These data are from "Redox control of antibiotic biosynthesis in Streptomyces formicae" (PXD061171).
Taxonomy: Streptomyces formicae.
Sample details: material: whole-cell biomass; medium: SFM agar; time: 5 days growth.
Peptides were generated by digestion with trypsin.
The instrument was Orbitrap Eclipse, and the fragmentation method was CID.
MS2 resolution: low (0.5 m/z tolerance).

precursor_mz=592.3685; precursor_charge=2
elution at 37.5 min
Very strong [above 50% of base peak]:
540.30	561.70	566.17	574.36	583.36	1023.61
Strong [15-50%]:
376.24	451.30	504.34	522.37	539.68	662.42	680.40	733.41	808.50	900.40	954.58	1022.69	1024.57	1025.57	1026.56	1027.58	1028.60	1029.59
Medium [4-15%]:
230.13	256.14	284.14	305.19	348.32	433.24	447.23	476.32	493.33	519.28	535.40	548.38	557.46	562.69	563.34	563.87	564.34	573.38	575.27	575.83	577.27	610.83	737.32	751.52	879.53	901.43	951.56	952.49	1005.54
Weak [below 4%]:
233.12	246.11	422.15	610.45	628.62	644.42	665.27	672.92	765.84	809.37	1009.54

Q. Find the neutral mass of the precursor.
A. Evaluating 2 × (m/z − 1.00728) gives 1182.722 Da.

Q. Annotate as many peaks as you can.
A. a(1) 348.32, b(1) 376.24, b(2) 433.24, y(1) 451.30, a(3) 476.32, b(3) 504.34, y(2) 522.37, a(4) 563.34, b(4)-18 573.38, prec-18^2 583.36, b(5)-18 644.42, b(5) 662.42, y(4) 680.40, b(6) 733.41, y(5) 751.52, y(6) 808.50, y(6) isotope 809.37

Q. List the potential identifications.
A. (+304.21)-AGASAAK(+304.21) 0.98

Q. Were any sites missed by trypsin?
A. No.

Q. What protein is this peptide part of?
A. Regulatory protein (KY5_0675, A0A291Q2E2), residues 112 to 118.